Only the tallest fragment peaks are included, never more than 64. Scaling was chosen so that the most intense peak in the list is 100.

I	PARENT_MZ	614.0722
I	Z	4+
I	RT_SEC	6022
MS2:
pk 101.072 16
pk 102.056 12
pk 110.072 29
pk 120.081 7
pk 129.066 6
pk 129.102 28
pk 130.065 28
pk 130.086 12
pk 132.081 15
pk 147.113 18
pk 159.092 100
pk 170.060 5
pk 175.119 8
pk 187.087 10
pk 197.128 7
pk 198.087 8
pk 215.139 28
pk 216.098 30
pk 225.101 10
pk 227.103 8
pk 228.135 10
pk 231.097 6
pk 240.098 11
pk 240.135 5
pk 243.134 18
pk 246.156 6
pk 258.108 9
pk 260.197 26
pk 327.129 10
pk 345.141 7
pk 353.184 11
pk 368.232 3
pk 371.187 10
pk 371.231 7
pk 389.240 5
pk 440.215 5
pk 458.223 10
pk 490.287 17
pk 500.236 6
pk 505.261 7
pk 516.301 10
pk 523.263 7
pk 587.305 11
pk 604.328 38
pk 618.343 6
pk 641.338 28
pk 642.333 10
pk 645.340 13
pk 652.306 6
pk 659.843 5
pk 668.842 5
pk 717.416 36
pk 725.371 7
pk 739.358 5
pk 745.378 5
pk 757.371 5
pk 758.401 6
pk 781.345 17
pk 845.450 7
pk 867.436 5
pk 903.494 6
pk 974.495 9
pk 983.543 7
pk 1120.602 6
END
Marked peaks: y1 at 147.113, y2 at 260.197, y3 at 389.240, y4 at 490.287, y5 at 604.328, y6 at 717.416, y7 at 903.494, b2 at 243.134, b4 at 500.236, b6 at 757.371, b8 at 983.543, b9 at 1120.602, b12^2 at 725.371, y1-H2O at 129.102, y1-NH3 at 130.086, y3-H2O at 371.231, y5-NH3 at 587.305, b3-H2O at 353.184, b6-H2O at 739.358, b11-NH3^2 at 659.843, a2 at 215.139, int SQ-H2O at 198.087, int SQ at 216.098, int HS at 225.101, int LN at 228.135, int TE at 231.097, int EQ-H2O at 240.098, int EQ at 258.108, int NTE-H2O at 327.129, int NTE at 345.141, int LNTE at 458.223, Q immonium at 101.072, E immonium at 102.056, H immonium at 110.072, W immonium at 159.092
Top hit: LEQEKELLHSQNTWLNTELK
Probability: 0.99
Alternatives: none
Modified residues: none
Calculated monoisotopic mass: 2452.2598 Da
Precursor mass error: -0.0 ppm
Backbone bonds with an ion: 13 of 19
Source protein: Nucleoprotein TPR (TPR, P12270)
Location: 183-202
Protein's organism: Homo sapiens
Order taken from the database: L1-E2, Q3-E4, K5-E6, S10-N12

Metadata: Material from Homo sapiens was analysed. Sample conditions: strain: primary human umbilical vein endothelial cells (HUVEC); material: cells; extract: nuclear protein fraction; treatment: untreated control; method: Q Exactive, data-dependent label-free. The digest was prepared with trypsin. Fragment ions were generated by HCD.